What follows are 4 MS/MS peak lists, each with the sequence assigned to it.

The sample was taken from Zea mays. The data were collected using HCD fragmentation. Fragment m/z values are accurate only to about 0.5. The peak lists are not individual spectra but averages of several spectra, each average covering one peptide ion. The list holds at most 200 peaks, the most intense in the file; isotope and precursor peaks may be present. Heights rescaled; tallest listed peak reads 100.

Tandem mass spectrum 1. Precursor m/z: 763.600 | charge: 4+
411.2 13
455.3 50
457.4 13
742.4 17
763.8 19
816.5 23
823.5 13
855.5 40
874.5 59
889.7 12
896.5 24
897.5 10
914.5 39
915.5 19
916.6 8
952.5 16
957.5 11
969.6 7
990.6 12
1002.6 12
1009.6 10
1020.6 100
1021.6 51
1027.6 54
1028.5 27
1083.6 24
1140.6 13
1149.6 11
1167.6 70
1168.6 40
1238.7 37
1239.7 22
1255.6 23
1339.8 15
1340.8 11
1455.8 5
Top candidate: ATMEDAHSALLDLDNDTAFFGVFDGHGGK [90%]
Peaks accounted for: 455.3 [y5]; 816.5 [y8]; 1020.6 [y10]; 1167.6 [y11]; 1238.7 [y12]; 1339.8 [y13]; 914.5 [b9]; 1027.6 [b10]; 1140.6 [b11]; 1255.6 [b12]; 742.4 [b14++]; 969.6 [b28+++]; 855.5 [y9-H2O]; 1002.6 [y10-H2O]; 1149.6 [y11-H2O]; 896.5 [b9-H2O]; 1009.6 [b10-H2O]; 1455.8 [a14]; 897.5 [b9-H2O isotope]; 915.5 [b9 isotope]; 1021.6 [y10 isotope]; 1028.5 [b10 isotope]; 1168.6 [y11 isotope]; 1239.7 [y12 isotope]

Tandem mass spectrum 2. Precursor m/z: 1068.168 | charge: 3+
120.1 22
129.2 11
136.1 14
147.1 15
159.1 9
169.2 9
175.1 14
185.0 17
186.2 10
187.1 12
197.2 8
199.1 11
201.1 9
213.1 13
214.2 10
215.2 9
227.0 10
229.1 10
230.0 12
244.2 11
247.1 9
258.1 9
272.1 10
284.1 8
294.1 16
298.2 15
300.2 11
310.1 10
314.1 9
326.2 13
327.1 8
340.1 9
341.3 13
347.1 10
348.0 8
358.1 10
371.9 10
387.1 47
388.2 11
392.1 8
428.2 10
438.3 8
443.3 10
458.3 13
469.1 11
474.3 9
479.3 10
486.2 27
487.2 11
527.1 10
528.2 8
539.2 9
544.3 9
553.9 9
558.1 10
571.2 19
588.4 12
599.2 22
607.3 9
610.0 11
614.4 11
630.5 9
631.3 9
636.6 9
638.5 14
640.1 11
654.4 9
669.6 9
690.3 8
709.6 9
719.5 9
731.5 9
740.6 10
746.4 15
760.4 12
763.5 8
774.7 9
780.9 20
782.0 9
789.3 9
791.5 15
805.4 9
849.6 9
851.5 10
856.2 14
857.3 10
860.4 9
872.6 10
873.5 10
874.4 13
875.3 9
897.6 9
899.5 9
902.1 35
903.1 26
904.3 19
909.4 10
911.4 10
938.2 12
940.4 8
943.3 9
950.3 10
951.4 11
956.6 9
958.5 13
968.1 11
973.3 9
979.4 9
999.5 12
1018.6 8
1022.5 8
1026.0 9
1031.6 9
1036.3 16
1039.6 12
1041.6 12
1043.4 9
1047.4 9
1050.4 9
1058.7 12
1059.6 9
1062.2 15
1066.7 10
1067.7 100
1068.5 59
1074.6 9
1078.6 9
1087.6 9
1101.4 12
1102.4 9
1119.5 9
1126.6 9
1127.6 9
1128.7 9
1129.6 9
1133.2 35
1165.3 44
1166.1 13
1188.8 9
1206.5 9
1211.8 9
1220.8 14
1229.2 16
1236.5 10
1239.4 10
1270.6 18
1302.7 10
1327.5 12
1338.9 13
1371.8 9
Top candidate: C[+57.0215]PEVLFQPSFIGM[+15.9949]EAAGIHETTYNSIM[+15.9949]K [99%]
Peaks accounted for: 147.1 [y1]; 294.1 [y2]; 999.5 [y18++]; 1165.3 [y21++]; 1229.2 [y22++]; 1302.7 [y23++]; 258.1 [b2]; 387.1 [b3]; 486.2 [b4]; 599.2 [b5]; 746.4 [b6]; 874.4 [b7]; 897.6 [b16++]; 230.0 [a2]; 1062.2 [prec-H2O+++]; 120.1 [Imm-F]; 136.1 [Imm-Y]; 388.2 [b3 isotope]; 487.2 [b4 isotope]; 875.3 [b7 isotope]

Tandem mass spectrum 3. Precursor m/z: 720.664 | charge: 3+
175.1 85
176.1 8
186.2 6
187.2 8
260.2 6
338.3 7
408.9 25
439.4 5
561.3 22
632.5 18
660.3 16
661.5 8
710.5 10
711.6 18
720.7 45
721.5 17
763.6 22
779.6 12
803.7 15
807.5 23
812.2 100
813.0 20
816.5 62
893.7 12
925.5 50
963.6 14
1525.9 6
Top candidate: DGW[+15.9949]YPPGHGDVFPSLNNSGK [90%]
Peaks accounted for: 260.2 [y5++]; 632.5 [y6]; 816.5 [y8]; 408.9 [y8++]; 963.6 [y9]; 1525.9 [y15]; 763.6 [y15++]; 812.2 [y16++]; 893.7 [y17++]; 186.2 [y2-H2O]; 187.2 [y2-NH3]

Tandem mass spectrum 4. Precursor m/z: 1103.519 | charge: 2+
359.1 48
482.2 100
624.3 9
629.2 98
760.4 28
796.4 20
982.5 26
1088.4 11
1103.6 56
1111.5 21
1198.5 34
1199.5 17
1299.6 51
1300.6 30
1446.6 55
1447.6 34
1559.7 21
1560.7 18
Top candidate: [+42.0106]-AAVDTFLFTSESVNEGHPDK [90%]
Peaks accounted for: 359.1 [y3]; 796.4 [y7]; 982.5 [y9]; 1111.5 [y10]; 1198.5 [y11]; 1299.6 [y12]; 1446.6 [y13]; 1559.7 [y14]; 760.4 [b7]; 482.2 [b5-H2O]; 629.2 [b6-H2O]; 1199.5 [y11 isotope]; 1300.6 [y12 isotope]; 1447.6 [y13 isotope]; 1560.7 [y14 isotope]